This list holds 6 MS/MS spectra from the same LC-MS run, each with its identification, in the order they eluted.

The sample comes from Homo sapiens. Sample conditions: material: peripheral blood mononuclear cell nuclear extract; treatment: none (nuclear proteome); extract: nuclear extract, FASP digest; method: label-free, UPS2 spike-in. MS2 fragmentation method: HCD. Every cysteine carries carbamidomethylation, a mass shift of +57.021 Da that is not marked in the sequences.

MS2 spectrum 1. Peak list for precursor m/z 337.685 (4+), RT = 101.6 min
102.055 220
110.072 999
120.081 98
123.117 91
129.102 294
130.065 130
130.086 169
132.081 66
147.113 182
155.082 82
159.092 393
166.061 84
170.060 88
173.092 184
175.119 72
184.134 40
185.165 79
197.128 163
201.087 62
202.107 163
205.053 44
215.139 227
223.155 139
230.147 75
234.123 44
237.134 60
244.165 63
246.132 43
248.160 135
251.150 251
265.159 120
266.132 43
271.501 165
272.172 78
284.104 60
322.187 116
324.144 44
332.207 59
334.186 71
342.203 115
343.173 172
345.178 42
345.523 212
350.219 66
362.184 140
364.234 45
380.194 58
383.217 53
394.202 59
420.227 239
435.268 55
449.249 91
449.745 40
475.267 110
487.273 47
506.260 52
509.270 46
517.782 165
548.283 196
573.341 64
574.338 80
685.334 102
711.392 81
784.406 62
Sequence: AELHLVHWNTK
How sure: 99%
Not ruled out: none in contention
Fragment annotation: 110.07 -> imm. H; 159.09 -> imm. W; 129.10 -> y(1)-H2O; 251.15 -> int LH; 102.06 -> imm. E; 345.52 -> y(8)^3; 548.28 -> y(4); 173.09 -> a(2); 147.11 -> y(1); 343.17 -> y(5)^2; 130.09 -> y(1)-NH3; 517.78 -> y(8)^2; 362.18 -> int ELH-H2O; 223.16 -> int LH-CO; 248.16 -> y(2); 685.33 -> y(5); 449.25 -> y(7)^2; 230.15 -> y(2)-H2O; 350.22 -> int HLV; 201.09 -> b(2); 784.41 -> y(6); 237.13 -> int VH; 380.19 -> int ELH; 383.22 -> y(9)^3; 509.27 -> y(8)-NH3^2; 364.23 -> int LHL; 324.14 -> int HW; 266.13 -> y(4)-NH3^2; 345.18 -> y(3)-NH3

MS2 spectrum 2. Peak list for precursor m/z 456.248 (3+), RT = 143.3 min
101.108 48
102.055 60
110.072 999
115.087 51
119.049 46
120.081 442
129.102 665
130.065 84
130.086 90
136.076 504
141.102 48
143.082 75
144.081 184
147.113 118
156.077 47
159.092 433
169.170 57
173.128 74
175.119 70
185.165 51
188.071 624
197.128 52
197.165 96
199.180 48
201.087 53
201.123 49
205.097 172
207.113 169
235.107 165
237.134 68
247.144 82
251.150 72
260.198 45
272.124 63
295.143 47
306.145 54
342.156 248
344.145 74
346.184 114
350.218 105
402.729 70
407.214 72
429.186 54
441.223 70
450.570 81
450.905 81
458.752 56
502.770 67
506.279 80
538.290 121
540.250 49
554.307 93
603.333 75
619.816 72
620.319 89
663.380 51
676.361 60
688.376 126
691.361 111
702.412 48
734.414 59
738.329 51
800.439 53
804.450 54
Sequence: KYAAELHLVHW
How sure: 99%
Not ruled out: none in contention
Fragment annotation: 110.07 -> imm. H; 136.08 -> imm. Y; 159.09 -> imm. W; 342.16 -> y(2); 205.10 -> y(1); 207.11 -> int YA-CO; 235.11 -> int YA; 538.29 -> y(9)^2; 346.18 -> y(5)^2; 691.36 -> y(5); 350.22 -> int HLV; 554.31 -> y(4); 620.32 -> y(10)^2 iso1; 450.91 -> parent-NH3^3 iso1; 450.57 -> parent-NH3^3; 143.08 -> int AA; 251.15 -> int LH; 619.82 -> y(10)^2; 407.21 -> b(7)^2; 402.73 -> y(6)^2; 441.22 -> y(3); 237.13 -> int VH; 502.77 -> y(8)^2; 272.12 -> int AAE; 102.06 -> imm. E; 676.36 -> b(6); 306.15 -> int YAA; 804.45 -> y(6); 201.09 -> int AE; 115.09 -> int AA-CO; 101.11 -> a(1)

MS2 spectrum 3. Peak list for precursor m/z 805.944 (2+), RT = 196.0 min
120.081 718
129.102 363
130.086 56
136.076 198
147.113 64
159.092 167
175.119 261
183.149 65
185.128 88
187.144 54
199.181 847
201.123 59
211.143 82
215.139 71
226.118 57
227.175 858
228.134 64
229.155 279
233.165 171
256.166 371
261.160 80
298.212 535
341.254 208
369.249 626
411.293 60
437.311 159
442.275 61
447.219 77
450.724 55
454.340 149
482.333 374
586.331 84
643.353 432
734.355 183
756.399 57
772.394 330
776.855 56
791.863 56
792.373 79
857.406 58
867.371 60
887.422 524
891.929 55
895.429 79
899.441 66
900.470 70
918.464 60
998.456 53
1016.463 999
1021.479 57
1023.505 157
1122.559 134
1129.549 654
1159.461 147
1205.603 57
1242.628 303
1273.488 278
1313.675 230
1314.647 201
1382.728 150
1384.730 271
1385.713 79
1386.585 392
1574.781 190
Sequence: LLAALLEDEGGSGRPL
How sure: 99%
Not ruled out: none in contention
Fragment annotation: 1016.46 -> y(10); 227.18 -> b(2); 199.18 -> a(2); 1129.55 -> y(11); 369.25 -> b(4); 298.21 -> b(3); 887.42 -> y(9); 643.35 -> y(7); 482.33 -> b(5); 256.17 -> int LAA; 772.39 -> y(8); 1242.63 -> y(12); 229.16 -> y(2); 1313.68 -> y(13); 341.25 -> a(4); 1382.73 -> b(14); 454.34 -> a(5); 185.13 -> int LA; 586.33 -> y(6); 211.14 -> y(2)-H2O; 442.28 -> y(4); 998.46 -> y(10)-H2O

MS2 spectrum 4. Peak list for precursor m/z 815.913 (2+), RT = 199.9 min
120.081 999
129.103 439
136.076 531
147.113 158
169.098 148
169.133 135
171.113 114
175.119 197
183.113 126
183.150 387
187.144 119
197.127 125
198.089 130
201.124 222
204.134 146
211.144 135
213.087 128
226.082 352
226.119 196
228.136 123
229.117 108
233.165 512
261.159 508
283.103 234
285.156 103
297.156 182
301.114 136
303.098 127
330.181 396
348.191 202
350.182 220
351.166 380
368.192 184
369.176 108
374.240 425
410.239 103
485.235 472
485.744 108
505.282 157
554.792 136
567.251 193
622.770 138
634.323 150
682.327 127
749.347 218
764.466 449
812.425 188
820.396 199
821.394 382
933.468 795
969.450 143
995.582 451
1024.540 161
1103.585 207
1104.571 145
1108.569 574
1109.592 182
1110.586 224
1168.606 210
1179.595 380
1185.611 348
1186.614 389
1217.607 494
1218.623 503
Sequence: ENGINGILADEMGLGK
How sure: 99%
Not ruled out: none in contention
Fragment annotation: 933.47 -> y(9); 1217.61 -> y(12); 129.10 -> y(1)-H2O; 374.24 -> y(4); 226.08 -> b(2)-H2O; 283.10 -> b(3)-H2O; 749.35 -> y(7); 1103.59 -> y(11); 820.40 -> y(8); 567.25 -> b(6)-H2O; 147.11 -> y(1); 505.28 -> y(5); 634.32 -> y(6); 204.13 -> y(2); 301.11 -> b(3); 228.14 -> int GLG; 285.16 -> int NGI

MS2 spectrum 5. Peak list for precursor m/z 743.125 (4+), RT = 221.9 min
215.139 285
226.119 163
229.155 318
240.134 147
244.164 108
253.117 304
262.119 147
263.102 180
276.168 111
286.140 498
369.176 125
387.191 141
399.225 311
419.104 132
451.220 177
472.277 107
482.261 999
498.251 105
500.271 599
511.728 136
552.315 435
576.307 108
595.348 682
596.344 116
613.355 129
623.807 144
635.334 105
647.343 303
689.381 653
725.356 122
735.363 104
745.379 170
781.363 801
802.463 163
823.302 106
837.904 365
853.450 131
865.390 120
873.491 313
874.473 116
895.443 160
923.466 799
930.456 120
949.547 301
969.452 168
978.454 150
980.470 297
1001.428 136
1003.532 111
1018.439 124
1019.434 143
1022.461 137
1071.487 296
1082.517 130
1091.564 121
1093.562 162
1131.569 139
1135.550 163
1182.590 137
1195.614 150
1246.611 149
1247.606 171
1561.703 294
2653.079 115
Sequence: TTFVNHPQVSALLGEEDEEALHYLTR
How sure: 90%
Not ruled out: none in contention
Fragment annotation: 781.36 -> y(13)^2; 689.38 -> y(5); 552.32 -> y(4); 837.90 -> y(14)^2; 873.49 -> y(7); 1561.70 -> y(13); 1247.61 -> y(10) iso1; 1135.55 -> y(20)^2; 802.46 -> y(6); 1093.56 -> b(10)-H2O; 1246.61 -> y(10); 623.81 -> y(10)^2; 1131.57 -> y(9); 1182.59 -> b(11); 596.34 -> int PQVSAL; 276.17 -> y(2)

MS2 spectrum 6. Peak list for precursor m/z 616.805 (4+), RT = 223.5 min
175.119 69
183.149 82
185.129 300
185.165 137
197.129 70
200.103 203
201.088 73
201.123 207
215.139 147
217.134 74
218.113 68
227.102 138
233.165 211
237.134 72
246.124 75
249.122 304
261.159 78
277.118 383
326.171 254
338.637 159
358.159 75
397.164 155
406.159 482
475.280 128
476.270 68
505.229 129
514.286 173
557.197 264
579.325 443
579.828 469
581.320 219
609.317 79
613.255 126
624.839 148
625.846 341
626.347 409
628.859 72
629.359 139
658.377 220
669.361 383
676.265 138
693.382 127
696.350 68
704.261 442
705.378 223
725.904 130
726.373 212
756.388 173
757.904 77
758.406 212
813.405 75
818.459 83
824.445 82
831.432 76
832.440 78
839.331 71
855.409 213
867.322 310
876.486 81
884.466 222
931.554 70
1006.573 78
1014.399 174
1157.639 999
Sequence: VHCCFYFISPFGHGLKPLDVA
How sure: 99%
Not ruled out: none in contention
Fragment annotation: 704.26 -> b(5); 626.35 -> y(12)^2 iso1; 669.36 -> y(13)^2; 625.85 -> y(12)^2; 867.32 -> b(6); 557.20 -> b(4); 326.17 -> int PLD; 1014.40 -> b(7); 514.29 -> y(5); 397.16 -> b(3); 676.27 -> a(5); 725.90 -> y(14)^2; 475.28 -> y(9)^2; 609.32 -> int PFGHGL; 1006.57 -> y(10); 237.13 -> b(2); 839.33 -> a(6)